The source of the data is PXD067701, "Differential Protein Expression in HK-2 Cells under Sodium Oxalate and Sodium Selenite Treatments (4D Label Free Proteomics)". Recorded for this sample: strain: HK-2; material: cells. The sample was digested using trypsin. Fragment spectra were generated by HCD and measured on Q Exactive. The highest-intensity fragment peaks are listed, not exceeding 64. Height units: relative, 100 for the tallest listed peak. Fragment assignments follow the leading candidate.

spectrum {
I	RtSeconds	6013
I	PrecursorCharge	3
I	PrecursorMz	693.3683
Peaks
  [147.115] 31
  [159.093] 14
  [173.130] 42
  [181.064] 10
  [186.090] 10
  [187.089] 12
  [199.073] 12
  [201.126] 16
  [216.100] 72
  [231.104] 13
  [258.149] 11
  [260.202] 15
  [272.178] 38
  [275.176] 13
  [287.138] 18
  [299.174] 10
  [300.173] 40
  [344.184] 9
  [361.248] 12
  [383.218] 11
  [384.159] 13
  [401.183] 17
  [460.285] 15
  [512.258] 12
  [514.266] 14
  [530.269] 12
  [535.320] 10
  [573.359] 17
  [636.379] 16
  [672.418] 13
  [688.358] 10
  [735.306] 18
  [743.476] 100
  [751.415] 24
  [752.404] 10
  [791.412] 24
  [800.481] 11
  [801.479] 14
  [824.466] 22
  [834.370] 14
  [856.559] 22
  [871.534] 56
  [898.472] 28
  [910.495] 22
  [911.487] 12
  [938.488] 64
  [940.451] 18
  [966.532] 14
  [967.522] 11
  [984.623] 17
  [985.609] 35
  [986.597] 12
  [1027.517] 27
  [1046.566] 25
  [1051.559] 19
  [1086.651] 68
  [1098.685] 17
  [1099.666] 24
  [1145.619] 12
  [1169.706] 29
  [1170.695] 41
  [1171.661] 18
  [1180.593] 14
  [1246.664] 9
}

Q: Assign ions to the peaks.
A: 147.115 (y(1)), 173.130 (a(2)), 201.126 (b(2)), 258.149 (y(2)-NH3), 275.176 (y(2)), 344.184 (b(6)-NH3++), 514.266 (y(8)++), 535.320 (y(4)), 636.379 (y(5)), 751.415 (y(6)), 791.412 (b(7)), 898.472 (y(7)), 938.488 (b(8)), 1027.517 (y(8)), 1051.559 (b(9)), 1180.593 (b(10))

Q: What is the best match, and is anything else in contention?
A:
  TVSRPYSFIEFDTFIQK (very strong, 99%)

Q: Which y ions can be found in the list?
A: y1, y2, y4, y5, y6, y7 and y8.

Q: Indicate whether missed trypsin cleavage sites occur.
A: None.

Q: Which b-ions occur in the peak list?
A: b2, b7, b8, b9 and b10.

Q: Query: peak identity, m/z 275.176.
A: m/z 275.176 is assigned as y(2), that is, the last 2 residues (QK), charge 1+.